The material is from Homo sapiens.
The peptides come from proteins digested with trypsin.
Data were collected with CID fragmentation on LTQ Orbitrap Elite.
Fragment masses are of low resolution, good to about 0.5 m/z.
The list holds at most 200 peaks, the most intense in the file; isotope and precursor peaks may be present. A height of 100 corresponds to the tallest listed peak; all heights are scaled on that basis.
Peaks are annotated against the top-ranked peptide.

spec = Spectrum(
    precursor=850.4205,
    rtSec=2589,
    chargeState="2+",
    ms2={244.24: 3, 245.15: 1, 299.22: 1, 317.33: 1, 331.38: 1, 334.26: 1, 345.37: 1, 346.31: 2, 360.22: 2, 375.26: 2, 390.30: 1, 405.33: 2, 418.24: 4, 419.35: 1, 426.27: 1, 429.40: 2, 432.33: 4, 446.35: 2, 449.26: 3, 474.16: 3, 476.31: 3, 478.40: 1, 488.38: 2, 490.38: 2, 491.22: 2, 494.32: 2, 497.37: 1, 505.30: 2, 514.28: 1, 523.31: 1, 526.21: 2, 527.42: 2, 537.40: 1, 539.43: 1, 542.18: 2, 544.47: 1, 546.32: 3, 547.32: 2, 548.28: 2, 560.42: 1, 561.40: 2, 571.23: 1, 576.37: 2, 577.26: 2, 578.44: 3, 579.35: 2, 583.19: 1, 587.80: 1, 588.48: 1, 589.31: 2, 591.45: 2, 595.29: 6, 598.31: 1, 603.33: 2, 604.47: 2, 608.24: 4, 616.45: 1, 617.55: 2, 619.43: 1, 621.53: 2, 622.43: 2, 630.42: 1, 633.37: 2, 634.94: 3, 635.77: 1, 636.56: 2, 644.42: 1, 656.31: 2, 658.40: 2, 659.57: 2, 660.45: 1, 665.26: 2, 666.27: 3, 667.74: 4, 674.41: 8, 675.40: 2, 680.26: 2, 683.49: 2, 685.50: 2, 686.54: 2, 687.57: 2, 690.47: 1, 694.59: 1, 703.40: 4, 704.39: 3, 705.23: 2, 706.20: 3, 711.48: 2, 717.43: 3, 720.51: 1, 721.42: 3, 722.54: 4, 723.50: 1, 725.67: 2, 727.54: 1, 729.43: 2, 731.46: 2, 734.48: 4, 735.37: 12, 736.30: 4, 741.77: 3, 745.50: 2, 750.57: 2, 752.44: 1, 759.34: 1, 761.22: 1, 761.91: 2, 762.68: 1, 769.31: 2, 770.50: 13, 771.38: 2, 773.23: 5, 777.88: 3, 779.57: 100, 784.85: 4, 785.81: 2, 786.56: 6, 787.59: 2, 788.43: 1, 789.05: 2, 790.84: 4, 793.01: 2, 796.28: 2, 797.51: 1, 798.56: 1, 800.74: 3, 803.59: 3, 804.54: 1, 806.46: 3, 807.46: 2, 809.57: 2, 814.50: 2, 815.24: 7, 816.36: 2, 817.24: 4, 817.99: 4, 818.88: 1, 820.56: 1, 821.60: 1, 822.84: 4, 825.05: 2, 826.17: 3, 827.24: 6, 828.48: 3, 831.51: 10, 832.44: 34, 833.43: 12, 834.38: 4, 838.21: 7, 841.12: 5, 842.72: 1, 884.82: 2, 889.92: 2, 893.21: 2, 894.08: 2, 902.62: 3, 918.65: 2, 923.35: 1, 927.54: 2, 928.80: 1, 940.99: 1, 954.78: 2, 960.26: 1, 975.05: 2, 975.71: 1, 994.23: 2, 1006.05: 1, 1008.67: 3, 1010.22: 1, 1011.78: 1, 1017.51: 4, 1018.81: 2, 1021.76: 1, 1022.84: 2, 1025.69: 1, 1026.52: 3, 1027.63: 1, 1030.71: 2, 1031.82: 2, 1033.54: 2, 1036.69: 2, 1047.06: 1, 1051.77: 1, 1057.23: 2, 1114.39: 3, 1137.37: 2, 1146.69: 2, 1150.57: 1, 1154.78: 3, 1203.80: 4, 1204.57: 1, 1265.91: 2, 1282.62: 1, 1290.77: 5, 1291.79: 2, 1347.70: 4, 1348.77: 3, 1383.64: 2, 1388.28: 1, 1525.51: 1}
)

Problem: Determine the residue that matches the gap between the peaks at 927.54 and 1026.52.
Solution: Gap 98.98: valine (V), residue mass 99.07.

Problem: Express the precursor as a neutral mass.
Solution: 1698.826 Da. Working: subtract the proton mass 1.00728 from the m/z, then multiply by 2.

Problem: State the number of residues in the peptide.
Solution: Number of residues: 17.

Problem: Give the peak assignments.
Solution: 418.24 [y4]; 546.32 [y5]; 674.41 [y6]; 902.62 [y8]; 1017.51 [y9]; 1347.70 [y13]; 779.57 [y15++]; 927.54 [b10]; 1026.52 [b11]; 770.50 [y15-H2O++ or a9]; 419.35 [y4 isotope]; 675.40 [y6 isotope]; 1027.63 [b11 isotope]; 1348.77 [y13 isotope]

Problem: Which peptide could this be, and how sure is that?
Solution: AAPIGSGEDEVQQTAAR
Certainty: 0.99